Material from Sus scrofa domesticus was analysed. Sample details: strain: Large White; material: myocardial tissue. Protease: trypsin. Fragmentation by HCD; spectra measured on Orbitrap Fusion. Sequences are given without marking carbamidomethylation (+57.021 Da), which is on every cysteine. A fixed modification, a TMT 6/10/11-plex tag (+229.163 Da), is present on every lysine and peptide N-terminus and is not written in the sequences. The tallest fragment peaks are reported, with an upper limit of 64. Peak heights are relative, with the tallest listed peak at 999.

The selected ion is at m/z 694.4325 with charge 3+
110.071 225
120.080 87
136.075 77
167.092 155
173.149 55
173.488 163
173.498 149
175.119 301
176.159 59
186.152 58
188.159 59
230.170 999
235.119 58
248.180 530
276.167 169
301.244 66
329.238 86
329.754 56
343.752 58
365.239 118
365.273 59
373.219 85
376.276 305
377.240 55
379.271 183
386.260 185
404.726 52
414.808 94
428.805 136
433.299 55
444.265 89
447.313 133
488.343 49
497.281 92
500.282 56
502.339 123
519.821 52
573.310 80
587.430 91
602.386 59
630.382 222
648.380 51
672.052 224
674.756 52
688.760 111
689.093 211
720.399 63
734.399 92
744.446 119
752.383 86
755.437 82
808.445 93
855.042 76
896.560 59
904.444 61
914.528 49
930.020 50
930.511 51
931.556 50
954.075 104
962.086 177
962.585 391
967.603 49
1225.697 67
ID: KVAVFFSNKPTR
ID confidence: 99%
Mods: only the fixed ones | Formula: C89[13C]12H164N21[15N]3O22 | Precursor mass error: -0.4 ppm | Explained intensity: 34% | Bonds covered: 9 of 11
Peak identities:
230.17: whole tag
175.12: y1
689.09: parent-NH3+++ M+1
379.27: b3++
276.17: y2
428.81: b4++
502.34: b5++
688.76: parent-NH3+++
587.43: b1
120.08: imm(F)
373.22: y3
855.04: b9++
1225.70: y8
343.75: b2++
931.56: y6
914.53: y6-NH3